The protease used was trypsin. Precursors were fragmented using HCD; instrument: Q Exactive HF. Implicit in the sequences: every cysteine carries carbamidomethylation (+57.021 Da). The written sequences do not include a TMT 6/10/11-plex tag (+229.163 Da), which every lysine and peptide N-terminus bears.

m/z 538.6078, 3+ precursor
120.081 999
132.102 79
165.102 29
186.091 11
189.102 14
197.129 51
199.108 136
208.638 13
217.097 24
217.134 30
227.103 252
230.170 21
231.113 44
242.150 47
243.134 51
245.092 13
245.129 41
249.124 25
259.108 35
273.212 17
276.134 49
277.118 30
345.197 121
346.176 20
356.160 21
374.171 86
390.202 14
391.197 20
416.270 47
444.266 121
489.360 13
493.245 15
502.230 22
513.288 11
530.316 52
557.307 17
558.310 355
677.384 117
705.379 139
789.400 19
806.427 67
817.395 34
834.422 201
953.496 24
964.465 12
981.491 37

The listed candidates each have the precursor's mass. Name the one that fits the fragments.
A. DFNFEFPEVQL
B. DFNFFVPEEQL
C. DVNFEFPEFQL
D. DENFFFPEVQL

The peptide is DVNFEFPEFQL (C).

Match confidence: near certain
Interpreted peaks:
120.081: immonium F
132.102: y1
199.108: int. PE-CO
217.134: int. FP-CO
227.103: int. PE
230.170: cleaved tag
242.150: y2-H2O
243.134: y2-NH3
245.129: int. FP
249.124: int. FE-CO
259.108: int. FE-H2O
276.134: int. FQ
277.118: int. FE
345.197: b1
356.160: int. EFP-H2O
374.171: int. EFP
390.202: y3-NH3
416.270: a2
444.266: b2
502.230: int. PEFQ
530.316: a3
558.310: b3
677.384: a4
705.379: b4
806.427: a5
817.395: b5-NH3
834.422: b5
953.496: a6
964.465: b6-NH3
981.491: b6